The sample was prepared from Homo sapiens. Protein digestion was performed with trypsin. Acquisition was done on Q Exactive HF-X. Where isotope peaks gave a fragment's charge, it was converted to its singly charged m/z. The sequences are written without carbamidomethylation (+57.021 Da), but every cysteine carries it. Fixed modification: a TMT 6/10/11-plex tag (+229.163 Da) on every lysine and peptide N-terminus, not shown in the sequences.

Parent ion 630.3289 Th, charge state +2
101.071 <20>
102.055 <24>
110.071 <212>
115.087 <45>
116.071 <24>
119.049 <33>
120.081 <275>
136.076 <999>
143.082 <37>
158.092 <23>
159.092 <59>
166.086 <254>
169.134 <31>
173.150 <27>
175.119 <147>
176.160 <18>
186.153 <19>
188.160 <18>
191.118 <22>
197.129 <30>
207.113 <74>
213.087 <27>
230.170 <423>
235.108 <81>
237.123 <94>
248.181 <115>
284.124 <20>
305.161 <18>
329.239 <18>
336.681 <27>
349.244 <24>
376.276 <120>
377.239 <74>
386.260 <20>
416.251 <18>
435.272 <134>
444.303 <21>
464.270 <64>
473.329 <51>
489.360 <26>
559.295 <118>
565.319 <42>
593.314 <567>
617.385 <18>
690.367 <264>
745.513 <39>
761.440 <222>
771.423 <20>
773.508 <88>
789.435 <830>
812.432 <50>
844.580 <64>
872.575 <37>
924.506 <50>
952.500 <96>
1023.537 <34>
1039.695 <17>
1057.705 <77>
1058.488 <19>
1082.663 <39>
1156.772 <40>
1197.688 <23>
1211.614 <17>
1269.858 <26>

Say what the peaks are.
imm E 102.055 | internal AA-CO 115.087 | imm F 120.081 | imm Y 136.076 | internal AA 143.082 | y1 166.086 | internal PV-CO 169.134 | internal PV 197.129 | internal YA-CO 207.113 | intact tag 230.170 | internal YA 235.108 | y2 237.123 | a1 349.244 | b1 377.239 | b2 464.270 | a3 565.319 | b3 593.314 | b4 690.367 | a5 761.440 | b5-H2O 771.423 | b5 789.435 | a6 924.506 | b6 952.500 | b7 1023.537

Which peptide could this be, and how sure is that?
FSEPVYAAF - almost certain